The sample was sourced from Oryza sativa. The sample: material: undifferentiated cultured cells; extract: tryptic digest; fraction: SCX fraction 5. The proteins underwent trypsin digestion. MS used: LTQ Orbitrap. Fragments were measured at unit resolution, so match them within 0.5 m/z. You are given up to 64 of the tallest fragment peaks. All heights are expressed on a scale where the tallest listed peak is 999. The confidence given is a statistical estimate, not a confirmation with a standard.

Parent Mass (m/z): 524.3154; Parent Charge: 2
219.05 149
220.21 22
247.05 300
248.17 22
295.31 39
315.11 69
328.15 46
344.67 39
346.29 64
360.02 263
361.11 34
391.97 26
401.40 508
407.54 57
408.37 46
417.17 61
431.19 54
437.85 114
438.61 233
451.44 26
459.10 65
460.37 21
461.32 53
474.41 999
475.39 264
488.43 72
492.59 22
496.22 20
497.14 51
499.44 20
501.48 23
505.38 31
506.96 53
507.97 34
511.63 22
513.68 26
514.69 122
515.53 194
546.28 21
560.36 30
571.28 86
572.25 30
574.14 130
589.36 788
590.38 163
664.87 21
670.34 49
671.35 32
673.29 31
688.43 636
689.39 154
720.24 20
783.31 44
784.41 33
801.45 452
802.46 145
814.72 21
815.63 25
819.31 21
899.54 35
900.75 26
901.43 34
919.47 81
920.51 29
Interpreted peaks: 417.17 -> y4+; 474.41 -> y5+ +G; 589.36 -> y6+ +D; 688.43 -> y7+ +V; 801.45 -> y8+ +L; 401.40 -> y8++; 247.05 -> b2+ +VF; 459.10 -> b4+ +LV; 574.14 -> b5+ +D; 901.43 -> b9+; 571.28 -> y6-H2O+; 783.31 -> y8-H2O+; 219.05 -> a2+; 431.19 -> a4+; 360.02 -> y3+ or b3+; 515.53 -> parent-H2O++; 475.39 -> y5+ 13C; 590.38 -> y6+ 13C; 689.39 -> y7+ 13C; 802.46 -> y8+ 13C
Proposed peptide: VFLVDGGGRK
Confidence: 99%
Mods: none
Precursor error: +27.6 ppm
Explained intensity: 74%
Bond coverage: 6 of 9
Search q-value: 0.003